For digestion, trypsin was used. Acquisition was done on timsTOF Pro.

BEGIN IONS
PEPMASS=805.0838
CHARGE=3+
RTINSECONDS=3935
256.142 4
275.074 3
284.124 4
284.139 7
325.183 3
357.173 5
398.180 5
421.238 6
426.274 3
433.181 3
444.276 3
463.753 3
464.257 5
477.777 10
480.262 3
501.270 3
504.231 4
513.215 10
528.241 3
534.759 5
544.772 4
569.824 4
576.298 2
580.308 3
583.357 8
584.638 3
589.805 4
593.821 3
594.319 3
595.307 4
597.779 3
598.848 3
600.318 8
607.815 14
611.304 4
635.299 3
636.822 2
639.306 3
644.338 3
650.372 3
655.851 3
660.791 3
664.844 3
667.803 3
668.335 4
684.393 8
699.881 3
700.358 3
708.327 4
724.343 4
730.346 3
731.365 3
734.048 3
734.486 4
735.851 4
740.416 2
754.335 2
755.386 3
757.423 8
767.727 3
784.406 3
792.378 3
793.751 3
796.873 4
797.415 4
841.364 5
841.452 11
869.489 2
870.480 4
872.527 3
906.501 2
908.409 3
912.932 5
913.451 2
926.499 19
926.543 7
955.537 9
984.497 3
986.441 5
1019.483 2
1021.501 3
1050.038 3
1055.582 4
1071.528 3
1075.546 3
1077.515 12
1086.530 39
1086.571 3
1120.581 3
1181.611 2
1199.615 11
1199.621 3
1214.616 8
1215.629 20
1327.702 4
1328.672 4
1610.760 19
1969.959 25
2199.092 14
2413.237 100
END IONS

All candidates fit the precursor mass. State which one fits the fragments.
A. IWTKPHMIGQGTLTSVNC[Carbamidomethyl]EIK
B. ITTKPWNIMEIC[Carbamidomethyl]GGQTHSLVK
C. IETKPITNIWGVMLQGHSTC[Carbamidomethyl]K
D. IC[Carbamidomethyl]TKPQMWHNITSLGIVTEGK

Selected: B, ITTKPWNIMEIC[Carbamidomethyl]GGQTHSLVK.

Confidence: secure
Peaks accounted for: 583.36 (y5+); 684.39 (y6+ +T); 869.49 (y8+ +GQ); 926.50 (y9+ +G); 463.75 (y9++); 1086.53 (y10+ +C[Carbamidomethyl]); 1199.62 (y11+ +I); 600.32 (y11++); 1328.67 (y12+ +E); 664.84 (y12++); 730.35 (y13++ +M); 1969.96 (y17+); 2199.09 (y19+ +TK); 444.28 (b4+); 841.45 (b7+ +PWN); 421.24 (b7++); 477.78 (b8++ +I); 1214.62 (b10+ +ME); 607.82 (b10++); 1327.70 (b11+ +I); 534.76 (y10-H2O++); 1181.61 (y11-H2O+); 426.27 (b4-H2O+); 655.85 (b11-NH3++); 735.85 (b12-NH3++); 792.38 (b14-H2O++); 1019.48 (b18-NH3++); 1075.55 (b19-H2O++); 2413.24 (precursor+); 398.18 (int(PWN))